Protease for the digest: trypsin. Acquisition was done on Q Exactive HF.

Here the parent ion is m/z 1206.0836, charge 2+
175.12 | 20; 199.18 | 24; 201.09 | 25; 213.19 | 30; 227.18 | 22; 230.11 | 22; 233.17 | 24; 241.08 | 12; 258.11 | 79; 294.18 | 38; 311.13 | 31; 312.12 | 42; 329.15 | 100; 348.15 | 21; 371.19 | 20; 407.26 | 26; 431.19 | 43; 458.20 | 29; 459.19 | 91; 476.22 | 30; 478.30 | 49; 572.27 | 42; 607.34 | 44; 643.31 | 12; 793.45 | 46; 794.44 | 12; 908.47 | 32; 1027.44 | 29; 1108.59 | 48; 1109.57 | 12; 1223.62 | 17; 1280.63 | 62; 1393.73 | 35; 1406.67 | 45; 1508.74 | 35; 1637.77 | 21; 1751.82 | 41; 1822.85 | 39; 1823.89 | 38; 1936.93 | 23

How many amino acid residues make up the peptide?
A total of 22 residues.

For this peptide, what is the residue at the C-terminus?
K (lysine).

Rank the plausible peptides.
1) QEAFLANEDLGDSLDSVEALFK | almost certain

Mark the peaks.
  294.18 y2
  407.26 y3
  478.30 y4
  607.34 y5
  793.45 y7
  908.47 y8
  1108.59 y10
  1223.62 y11
  1280.63 y12
  1393.73 y13
  1508.74 y14
  1637.77 y15
  1751.82 y16
  1822.85 y17
  258.11 b2
  329.15 b3
  476.22 b4
  241.08 b2-NH3
  311.13 b3-H2O
  312.12 b3-NH3
  458.20 b4-H2O
  459.19 b4-NH3
  572.27 b5-NH3
  643.31 b6-NH3
  230.11 a2
  201.09 int(EA)
  348.15 int(EAF)

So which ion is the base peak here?
The peak at m/z 329.15 belongs to b3, i.e. the first 3 residues (QEA), charge 1+.

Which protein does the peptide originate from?
SH3 domain-containing protein (DPMN_194384, A0A9D3XYY4), residues 89 to 110 (not unique: other genes encoding it, 1).